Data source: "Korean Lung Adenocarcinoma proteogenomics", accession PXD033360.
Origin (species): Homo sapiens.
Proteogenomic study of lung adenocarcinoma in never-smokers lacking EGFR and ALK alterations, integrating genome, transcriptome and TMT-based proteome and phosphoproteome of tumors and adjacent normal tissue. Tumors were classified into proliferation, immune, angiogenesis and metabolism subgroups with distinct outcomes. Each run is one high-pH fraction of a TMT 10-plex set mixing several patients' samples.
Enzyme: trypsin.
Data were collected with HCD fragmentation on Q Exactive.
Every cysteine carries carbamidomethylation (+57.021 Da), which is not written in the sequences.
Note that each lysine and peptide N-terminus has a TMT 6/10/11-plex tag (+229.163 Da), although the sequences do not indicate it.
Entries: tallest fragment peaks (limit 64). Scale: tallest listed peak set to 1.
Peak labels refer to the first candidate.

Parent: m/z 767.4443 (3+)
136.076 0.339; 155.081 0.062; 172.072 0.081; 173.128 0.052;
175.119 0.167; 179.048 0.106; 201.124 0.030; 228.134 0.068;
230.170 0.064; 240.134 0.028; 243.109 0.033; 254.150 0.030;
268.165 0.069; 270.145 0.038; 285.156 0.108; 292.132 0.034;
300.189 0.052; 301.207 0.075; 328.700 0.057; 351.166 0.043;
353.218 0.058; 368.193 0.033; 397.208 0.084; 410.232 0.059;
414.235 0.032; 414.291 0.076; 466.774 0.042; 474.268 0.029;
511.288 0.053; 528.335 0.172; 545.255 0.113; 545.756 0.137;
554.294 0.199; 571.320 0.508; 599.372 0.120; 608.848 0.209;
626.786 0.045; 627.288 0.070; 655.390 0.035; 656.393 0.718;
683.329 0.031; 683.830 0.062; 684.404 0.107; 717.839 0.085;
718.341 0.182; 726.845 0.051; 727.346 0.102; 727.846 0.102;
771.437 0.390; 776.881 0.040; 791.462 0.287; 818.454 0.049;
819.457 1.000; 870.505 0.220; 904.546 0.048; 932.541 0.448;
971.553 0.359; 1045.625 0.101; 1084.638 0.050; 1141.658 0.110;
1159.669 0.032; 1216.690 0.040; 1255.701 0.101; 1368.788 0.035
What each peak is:
819.457,b6
656.393,b5
571.320,y5
932.541,b7
771.437,y7
971.553,y9
136.076,imm. Y
791.462,a6
870.505,y8
554.294,y5-NH3
528.335,b3
175.119,y1
599.372,b4
1141.658,y11
285.156,internal-LNG
684.404,y6
1045.625,b8
1255.701,y12
397.208,internal-PGLE
172.072,internal-NG
414.291,b2
301.207,b1
268.165,internal-IPG
228.134,internal-LN
230.170,whole tag
155.081,internal-PG
300.189,internal-VSI
173.128,internal-TV-CO
1084.638,y10
904.546,a7
1216.690,b10
1368.788,y13
243.109,internal-NAG
1159.669,b9
201.124,internal-TV
474.268,y4
First choice: ALNAGYILNGLTVSIPGLER
Confidence: confident, 99%
Lower-ranked matches: none
Chemical formula: C101[13C]4H175N26[15N]O30; Calculated mass: 2299.3103 Da; Error: +0.3 ppm; Bond coverage: 17 of 19; From protein: Coatomer subunit gamma-1 (COPG1, Q9Y678); Protein positions: 541-560; Protein's organism: Homo sapiens